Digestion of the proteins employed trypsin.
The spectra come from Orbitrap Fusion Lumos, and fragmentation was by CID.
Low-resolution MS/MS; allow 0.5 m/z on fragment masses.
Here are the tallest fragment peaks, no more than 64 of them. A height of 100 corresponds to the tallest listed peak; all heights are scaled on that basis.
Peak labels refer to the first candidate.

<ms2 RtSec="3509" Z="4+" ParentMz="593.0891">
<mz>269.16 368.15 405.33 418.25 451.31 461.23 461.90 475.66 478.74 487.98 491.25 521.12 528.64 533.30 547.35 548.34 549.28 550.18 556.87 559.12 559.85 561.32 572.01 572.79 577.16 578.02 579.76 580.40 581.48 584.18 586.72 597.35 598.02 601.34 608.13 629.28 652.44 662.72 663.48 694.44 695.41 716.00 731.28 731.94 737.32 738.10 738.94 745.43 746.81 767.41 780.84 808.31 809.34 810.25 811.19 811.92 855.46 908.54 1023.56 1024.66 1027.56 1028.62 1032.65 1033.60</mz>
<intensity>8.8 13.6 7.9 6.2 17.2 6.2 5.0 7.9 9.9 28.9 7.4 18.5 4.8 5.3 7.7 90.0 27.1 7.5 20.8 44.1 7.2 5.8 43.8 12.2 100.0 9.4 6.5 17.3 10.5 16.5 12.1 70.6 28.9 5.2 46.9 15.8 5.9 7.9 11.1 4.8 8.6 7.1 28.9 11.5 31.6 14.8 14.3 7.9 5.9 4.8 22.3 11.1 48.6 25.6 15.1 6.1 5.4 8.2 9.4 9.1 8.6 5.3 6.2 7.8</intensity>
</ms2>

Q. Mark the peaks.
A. 451.31 y1 | 548.34 y2 | 695.41 y3 | 809.34 y4 | 405.33 y4++ | 908.54 y5 | 418.25 b1 | 491.25 b3++ | 597.35 b5++ | 731.28 b7++ | 780.84 b8++ | 521.12 b8+++ | 559.12 b9+++ | 608.13 b10+++ | 549.28 y2 isotope | 810.25 y4 isotope

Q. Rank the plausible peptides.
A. (+304.21)-LK(+304.21)MPDMHVNM(+15.99)PK(+304.21)
Estimated probability: 99%